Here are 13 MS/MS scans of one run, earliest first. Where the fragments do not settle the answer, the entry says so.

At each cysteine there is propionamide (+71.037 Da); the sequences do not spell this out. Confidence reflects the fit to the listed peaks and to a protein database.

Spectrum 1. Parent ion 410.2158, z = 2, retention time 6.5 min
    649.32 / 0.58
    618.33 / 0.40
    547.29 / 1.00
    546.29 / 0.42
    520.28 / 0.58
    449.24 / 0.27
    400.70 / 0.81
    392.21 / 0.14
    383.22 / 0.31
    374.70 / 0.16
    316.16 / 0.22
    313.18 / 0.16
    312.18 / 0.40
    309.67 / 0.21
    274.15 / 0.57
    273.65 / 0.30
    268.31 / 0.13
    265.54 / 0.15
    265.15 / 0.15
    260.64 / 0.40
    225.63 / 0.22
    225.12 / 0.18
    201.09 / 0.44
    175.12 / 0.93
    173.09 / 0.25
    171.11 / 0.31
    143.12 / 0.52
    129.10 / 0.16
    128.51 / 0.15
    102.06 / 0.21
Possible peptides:
* AVEHAHR (high)
Precursor mass error: +2.8 ppm
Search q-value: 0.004
Source protein: Dihydropteroate synthase (SAMN02745219_01051, A0A1M6DY68)
Residues whose order the peaks leave open: none
Assigned peaks:
102.06 immonium E
143.12 a(2)
171.11 b(2)
175.12 y(1)
260.64 y(4)²⁺
312.18 y(2)
316.16 y(5)-H2O²⁺
374.70 y(6)²⁺
383.22 y(3)
520.28 y(4)
649.32 y(5)

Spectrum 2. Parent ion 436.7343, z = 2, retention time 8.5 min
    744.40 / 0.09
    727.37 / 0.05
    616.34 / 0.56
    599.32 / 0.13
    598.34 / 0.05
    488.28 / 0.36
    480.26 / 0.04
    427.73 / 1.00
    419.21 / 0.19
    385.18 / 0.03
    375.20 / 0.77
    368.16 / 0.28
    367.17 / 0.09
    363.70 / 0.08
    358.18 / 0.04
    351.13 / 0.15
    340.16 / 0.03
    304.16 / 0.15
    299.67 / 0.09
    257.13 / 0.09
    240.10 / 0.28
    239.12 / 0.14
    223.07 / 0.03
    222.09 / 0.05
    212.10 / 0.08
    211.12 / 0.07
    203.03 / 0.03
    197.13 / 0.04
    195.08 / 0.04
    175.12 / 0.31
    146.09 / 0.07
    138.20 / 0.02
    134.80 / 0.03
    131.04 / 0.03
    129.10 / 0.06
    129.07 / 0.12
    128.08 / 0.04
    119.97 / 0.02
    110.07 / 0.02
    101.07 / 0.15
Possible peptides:
* QQQEALR (medium)
Assigned peaks:
101.07 a(1)
175.12 y(1)
239.12 b(2)-H2O
240.10 b(2)-NH3
257.13 b(2)
299.67 y(5)-H2O²⁺
363.70 y(6)-H2O²⁺
367.17 b(3)-H2O
368.16 b(3)-NH3
385.18 b(3)
427.73 precursor-H2O²⁺
488.28 y(4)
598.34 y(5)-H2O
599.32 y(5)-NH3
616.34 y(5)
727.37 y(6)-NH3
744.40 y(6)

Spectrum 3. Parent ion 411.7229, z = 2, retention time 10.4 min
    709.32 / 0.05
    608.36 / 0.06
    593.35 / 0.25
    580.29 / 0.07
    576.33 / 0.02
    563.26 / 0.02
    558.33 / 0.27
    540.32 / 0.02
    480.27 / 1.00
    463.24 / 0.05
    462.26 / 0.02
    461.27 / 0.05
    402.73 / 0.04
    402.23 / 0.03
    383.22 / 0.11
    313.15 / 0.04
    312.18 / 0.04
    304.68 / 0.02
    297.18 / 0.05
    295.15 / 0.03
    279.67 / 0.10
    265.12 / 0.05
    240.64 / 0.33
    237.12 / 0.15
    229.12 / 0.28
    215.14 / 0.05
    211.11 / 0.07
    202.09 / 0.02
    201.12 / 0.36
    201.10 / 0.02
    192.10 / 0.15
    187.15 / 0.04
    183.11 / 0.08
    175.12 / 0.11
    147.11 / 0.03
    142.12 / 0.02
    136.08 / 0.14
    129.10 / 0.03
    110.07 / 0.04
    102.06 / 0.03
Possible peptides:
* YTPSQVK (low)
Assigned peaks:
129.10 y(1)-H2O
136.08 immonium Y
147.11 y(1)
237.12 a(2)
265.12 b(2)
279.67 y(5)²⁺
461.27 y(4)
540.32 y(5)-H2O
558.33 y(5)

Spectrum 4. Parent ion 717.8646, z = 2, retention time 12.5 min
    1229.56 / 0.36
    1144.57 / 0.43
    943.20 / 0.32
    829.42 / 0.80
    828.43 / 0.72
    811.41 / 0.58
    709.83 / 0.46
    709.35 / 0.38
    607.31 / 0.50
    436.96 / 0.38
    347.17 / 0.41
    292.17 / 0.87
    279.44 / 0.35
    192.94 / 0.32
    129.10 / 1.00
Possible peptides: unassigned

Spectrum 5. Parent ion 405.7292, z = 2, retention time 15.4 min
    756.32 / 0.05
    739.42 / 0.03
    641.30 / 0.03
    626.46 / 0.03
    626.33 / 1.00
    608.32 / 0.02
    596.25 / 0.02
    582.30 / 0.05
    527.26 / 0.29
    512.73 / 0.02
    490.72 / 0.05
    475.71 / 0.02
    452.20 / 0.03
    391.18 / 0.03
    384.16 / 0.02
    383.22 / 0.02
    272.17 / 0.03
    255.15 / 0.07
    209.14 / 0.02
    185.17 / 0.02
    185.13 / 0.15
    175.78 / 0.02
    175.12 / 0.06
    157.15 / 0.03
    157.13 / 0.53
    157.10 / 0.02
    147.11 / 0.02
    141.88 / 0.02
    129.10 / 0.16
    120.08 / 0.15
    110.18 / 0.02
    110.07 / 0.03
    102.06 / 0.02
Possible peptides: unassigned

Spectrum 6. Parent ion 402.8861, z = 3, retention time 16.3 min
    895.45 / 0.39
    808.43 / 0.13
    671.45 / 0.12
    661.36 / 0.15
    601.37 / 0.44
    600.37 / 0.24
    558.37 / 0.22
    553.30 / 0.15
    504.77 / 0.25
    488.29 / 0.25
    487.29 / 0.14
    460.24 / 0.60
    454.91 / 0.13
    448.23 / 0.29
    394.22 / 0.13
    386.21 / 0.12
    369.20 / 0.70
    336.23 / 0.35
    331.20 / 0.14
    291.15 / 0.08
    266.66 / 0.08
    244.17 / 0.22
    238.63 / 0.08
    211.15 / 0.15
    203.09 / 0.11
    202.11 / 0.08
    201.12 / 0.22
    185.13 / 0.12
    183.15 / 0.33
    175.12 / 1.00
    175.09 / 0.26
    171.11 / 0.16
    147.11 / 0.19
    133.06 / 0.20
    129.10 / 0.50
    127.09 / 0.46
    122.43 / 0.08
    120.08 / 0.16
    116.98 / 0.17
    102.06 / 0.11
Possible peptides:
* TPLSFEEKQK (high)
Precursor mass error: +6.0 ppm
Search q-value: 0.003
Source protein: Transposase (putative) YhgA-like domain-containing protein (GFC01_17660, A0A6N7IVA3)
Residues whose order the peaks leave open: E7-Q9
Assigned peaks:
102.06 immonium E
120.08 immonium F
129.10 y(1)-H2O
147.11 y(1)
171.11 a(2)
266.66 y(4)²⁺
369.20 y(9)³⁺
386.21 internal-EKQ
448.23 y(7)²⁺
504.77 y(8)²⁺
553.30 y(9)²⁺
661.36 y(5)
808.43 y(6)
895.45 y(7)

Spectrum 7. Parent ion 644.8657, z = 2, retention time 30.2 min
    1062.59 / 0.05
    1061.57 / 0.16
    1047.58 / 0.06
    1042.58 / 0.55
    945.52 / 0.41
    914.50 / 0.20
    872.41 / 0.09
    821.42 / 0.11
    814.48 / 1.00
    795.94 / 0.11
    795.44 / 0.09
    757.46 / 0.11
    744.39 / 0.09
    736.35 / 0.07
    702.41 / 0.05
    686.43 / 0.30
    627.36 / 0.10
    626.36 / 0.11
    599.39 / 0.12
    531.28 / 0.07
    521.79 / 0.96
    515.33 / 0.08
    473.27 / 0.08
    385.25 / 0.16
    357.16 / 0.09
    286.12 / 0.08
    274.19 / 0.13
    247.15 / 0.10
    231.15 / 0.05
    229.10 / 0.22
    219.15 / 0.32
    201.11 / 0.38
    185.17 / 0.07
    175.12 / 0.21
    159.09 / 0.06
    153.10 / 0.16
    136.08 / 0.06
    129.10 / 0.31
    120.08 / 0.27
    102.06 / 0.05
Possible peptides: unknown

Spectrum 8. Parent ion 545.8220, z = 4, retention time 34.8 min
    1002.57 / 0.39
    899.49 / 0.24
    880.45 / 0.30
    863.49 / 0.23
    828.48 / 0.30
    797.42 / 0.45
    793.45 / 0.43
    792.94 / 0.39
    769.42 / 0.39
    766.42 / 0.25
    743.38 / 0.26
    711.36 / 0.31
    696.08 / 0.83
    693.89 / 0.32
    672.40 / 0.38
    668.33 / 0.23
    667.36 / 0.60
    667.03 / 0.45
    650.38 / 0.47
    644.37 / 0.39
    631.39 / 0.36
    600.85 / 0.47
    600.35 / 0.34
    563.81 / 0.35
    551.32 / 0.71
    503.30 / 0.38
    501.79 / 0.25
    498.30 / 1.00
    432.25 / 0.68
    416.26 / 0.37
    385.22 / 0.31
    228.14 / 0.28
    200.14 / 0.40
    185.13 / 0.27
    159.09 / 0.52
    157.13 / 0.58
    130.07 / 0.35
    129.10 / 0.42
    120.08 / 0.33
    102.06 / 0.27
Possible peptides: not identified

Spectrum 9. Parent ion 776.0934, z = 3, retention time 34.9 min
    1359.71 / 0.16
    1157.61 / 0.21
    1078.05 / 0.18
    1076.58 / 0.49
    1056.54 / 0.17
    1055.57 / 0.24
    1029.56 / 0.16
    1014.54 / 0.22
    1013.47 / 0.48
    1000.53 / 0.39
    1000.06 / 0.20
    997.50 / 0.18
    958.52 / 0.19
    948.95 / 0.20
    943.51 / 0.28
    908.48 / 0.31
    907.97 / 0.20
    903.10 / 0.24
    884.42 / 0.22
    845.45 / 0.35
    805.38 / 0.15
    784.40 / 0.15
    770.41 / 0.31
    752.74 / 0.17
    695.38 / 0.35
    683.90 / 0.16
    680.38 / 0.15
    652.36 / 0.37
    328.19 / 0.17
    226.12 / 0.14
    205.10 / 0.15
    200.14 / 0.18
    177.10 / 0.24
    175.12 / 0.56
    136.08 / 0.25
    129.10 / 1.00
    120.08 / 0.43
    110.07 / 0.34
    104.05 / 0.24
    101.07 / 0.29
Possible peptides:
* AKQLAQDLVAMQALGEKDLAGR (fairly high)
Precursor mass error: +4.7 ppm
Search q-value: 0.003
Source protein: SLH domain-containing protein (GFC01_06525, A0A6N7IPE9)
Residues whose order the peaks leave open: A1-K2, Q6-V9, A10-M11, G15-G21
Assigned peaks:
101.07 immonium Q
104.05 immonium M
175.12 y(1)
200.14 b(2)
328.19 b(3)
770.41 precursor-NH3³⁺
845.45 y(8)
907.97 y(17)²⁺
908.48 y(17)²⁺ 13C
943.51 y(18)²⁺
958.52 y(9)
1029.56 y(10)
1055.57 y(20)-NH3²⁺
1076.58 b(21)²⁺
1157.61 y(11)
1359.71 y(13)

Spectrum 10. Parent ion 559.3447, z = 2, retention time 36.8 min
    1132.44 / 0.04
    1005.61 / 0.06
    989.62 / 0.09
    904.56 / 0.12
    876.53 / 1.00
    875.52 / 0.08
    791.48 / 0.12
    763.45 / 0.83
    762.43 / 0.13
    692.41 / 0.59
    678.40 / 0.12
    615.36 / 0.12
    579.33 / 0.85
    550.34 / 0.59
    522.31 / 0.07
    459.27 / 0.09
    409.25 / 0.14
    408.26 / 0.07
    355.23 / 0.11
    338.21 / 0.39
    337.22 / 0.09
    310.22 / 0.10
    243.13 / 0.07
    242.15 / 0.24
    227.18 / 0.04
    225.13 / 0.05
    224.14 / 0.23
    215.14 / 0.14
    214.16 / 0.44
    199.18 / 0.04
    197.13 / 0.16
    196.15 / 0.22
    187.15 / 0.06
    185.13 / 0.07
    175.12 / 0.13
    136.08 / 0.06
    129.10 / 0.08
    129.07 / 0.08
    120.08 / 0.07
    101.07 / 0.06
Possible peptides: no peptide assigned

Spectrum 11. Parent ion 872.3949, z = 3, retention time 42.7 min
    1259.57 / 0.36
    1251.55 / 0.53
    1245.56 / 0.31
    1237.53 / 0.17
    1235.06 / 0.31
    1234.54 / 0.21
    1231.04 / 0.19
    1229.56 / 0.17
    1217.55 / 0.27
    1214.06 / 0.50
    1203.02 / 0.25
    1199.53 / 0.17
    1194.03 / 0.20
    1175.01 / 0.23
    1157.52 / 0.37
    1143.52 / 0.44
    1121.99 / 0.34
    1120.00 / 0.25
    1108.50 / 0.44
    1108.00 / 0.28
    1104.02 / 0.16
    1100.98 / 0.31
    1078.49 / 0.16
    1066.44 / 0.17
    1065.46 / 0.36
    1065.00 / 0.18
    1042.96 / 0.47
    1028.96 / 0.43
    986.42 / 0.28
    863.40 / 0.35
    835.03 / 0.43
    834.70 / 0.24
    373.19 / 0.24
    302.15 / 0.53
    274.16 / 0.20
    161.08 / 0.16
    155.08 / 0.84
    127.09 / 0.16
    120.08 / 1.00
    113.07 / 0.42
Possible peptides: no confident match

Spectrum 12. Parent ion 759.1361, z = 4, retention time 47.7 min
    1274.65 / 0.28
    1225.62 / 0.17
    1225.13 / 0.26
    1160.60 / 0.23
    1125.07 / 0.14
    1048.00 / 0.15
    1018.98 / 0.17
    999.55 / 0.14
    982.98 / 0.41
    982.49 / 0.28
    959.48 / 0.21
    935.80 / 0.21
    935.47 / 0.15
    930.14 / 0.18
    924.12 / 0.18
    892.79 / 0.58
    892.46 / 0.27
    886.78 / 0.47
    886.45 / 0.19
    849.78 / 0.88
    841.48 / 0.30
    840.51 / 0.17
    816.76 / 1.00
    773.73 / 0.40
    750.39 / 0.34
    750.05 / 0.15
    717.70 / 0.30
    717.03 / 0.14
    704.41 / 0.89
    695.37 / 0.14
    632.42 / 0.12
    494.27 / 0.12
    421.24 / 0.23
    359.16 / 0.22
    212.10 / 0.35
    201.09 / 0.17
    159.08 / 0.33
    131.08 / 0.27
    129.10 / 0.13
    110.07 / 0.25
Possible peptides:
* ASAEQVEAVIMRLEECGFSAHPIYGVR (fairly high)
Precursor mass error: +10.0 ppm
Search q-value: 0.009
Source protein: 3-deoxy-D-arabinoheptulosonate-7-phosphate synthase (SAMN02745219_00384, A0A1M6BBX5)
Residues whose order the peaks leave open: A1-S2, I10-F18, S19-A20, P22-I23, Y24-R27
Assigned peaks:
110.07 immonium H
131.08 a(2)
159.08 b(2)
201.09 internal-AE
212.10 b(3)-H2O
359.16 b(4)
421.24 y(7)²⁺
494.27 y(4)
704.41 y(6)
717.03 y(18)³⁺
750.05 y(19)³⁺
750.39 y(19)³⁺ 13C
773.73 y(20)³⁺
816.76 y(21)³⁺
841.48 y(7)
849.78 y(22)³⁺
892.46 y(23)³⁺
892.79 y(23)³⁺ 13C
935.47 y(24)³⁺
999.55 y(9)

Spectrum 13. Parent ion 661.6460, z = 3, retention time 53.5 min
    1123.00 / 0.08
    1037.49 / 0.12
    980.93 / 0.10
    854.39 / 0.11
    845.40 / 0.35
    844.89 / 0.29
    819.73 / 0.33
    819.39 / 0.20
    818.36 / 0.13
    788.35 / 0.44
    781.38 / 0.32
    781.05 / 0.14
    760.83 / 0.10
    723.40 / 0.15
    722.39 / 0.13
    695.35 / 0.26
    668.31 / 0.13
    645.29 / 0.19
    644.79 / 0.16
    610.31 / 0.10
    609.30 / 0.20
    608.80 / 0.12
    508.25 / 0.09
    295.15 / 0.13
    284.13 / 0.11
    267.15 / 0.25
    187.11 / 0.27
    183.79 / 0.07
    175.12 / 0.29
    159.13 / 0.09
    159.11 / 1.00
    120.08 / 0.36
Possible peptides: no reliable match

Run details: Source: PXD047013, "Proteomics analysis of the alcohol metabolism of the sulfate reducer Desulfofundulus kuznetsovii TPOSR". The sample was obtained from Desulfofundulus sp. TPOSR. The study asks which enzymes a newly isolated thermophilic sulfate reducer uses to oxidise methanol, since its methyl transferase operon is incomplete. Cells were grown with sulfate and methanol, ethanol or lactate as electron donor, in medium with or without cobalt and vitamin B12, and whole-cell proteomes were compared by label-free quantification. Cell pellets sonicated in Tris-HCl, reduced (DTT), denatured (urea), alkylated (acrylamide), protein aggregation capture on magnetic beads, trypsin digestion, C8 cleanup; nanoLC C18 50 min gradient, Orbitrap Exploris 480 MS/MS, label-free quantification. The sample: strain: TPOSR (DSM 110707); genome: GCF_011393055.1; material: cells; treatment: lactate (20 mM) as electron donor; time: mid-exponential phase. Peptides were produced with trypsin as the protease. The spectra come from Orbitrap Exploris 480, and fragmentation was by HCD.